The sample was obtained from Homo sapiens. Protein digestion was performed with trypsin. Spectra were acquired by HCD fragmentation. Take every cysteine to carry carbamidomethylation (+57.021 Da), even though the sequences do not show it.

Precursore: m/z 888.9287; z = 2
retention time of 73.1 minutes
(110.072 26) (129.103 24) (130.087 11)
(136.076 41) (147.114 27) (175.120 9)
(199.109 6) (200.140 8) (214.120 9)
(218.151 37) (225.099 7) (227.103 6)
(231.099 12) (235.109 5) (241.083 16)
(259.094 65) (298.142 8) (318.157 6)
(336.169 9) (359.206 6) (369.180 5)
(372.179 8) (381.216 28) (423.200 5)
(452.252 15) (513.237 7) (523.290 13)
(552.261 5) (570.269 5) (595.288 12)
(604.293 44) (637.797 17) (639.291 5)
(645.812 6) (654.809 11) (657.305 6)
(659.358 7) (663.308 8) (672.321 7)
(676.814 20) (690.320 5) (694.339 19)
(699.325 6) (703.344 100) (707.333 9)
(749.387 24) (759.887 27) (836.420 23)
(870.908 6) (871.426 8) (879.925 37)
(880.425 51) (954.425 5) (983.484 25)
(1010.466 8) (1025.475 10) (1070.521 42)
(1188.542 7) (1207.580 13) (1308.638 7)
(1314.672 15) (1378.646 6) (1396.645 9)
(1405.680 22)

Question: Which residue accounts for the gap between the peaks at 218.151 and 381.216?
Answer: Spacing 163.065 -> tyrosine (Y), residue mass 163.063.

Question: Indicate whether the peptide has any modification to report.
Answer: No, nothing to report.

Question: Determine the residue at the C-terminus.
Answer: The residue is lysine (K).

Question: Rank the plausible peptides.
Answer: EEIPTHSFSPEAAYAK (firm)

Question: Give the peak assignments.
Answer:
y1 147.114
y2 218.151
y3 381.216
y4 452.252
y5 523.290
y7 749.387
y8 836.420
y9 983.484
y10 1070.521
y11 1207.580
y11(2+) 604.293
y12 1308.638
y13 1405.680
y13(2+) 703.344
y14(2+) 759.887
b2 259.094
b3 372.179
b6 707.333
b12(2+) 663.308
b13 1396.645
y1-H2O 129.103
y1-NH3 130.087
y2-H2O 200.140
y11-H2O(2+) 595.288
y12-H2O(2+) 645.812
y13-H2O(2+) 694.339
b2-H2O 241.083
b9-H2O 1010.466
b13-H2O 1378.646
a2 231.099
p-H2O(2+) 879.925
p-NH3(2+) 880.425
internal PT 199.109
internal HS 225.099
internal PE 227.103
internal SF 235.109
internal PEA 298.142
internal PTH-H2O 318.157
internal PTH 336.169
internal PEAA 369.180
internal PTHS 423.200
internal PTHSF 570.269
internal PTHSFS 657.305
H immonium 110.072
Y immonium 136.076